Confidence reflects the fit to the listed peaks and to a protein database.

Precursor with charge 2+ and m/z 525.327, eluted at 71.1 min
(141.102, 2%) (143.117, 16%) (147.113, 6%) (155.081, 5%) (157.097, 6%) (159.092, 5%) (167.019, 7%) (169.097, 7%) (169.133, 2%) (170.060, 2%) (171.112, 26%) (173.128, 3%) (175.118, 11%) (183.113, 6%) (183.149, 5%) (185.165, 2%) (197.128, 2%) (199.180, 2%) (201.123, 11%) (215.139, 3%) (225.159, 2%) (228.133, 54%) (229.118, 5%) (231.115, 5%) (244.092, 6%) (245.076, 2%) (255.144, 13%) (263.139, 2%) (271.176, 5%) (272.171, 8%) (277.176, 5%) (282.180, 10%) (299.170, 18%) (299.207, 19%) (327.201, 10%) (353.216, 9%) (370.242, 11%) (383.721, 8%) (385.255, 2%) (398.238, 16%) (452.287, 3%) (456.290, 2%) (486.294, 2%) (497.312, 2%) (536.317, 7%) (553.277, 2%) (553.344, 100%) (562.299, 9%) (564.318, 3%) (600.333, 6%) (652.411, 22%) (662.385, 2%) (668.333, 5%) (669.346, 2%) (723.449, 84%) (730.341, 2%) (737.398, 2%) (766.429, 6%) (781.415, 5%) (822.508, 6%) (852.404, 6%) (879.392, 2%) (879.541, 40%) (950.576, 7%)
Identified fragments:
  175.118 y1 +R
  272.171 y2 +P
  385.255 y3 +L
  456.290 y4 +A
  553.344 y5 +P
  277.176 y5++
  652.411 y6 +V
  723.449 y7 +A
  879.541 y9 +GV
  950.576 y10 +A
  171.112 b2 +VA
  228.133 b3 +G
  327.201 b4 +V
  398.238 b5 +A
  497.312 b6 +V
  255.144 y2-NH3
  536.317 y5-NH3
  143.117 a2
  299.207 a4
  370.242 a5
  141.102 internal PA-CO
  157.097 internal GV
  169.097 internal PA
  169.133 internal VP-CO
  197.128 internal VP
  282.180 internal PAL
  299.170 internal AGVA
Proposed peptide: VAGVAVPALPR
Probability: 0.99
Mods: none
Monoisotopic mass: 1048.6393 Da
Bonds covered: 10 of 10
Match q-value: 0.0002
Measured neutral mass: 1048.639 Da

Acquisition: Species sampled: Rattus norvegicus. Conditions of this sample: material: beta cell line (insulinoma cells); extract: anti-FLAG co-immunoprecipitate, on-bead tryptic digest. Digestion: trypsin. The instrument in this experiment was Q Exactive; ions were fragmented by HCD.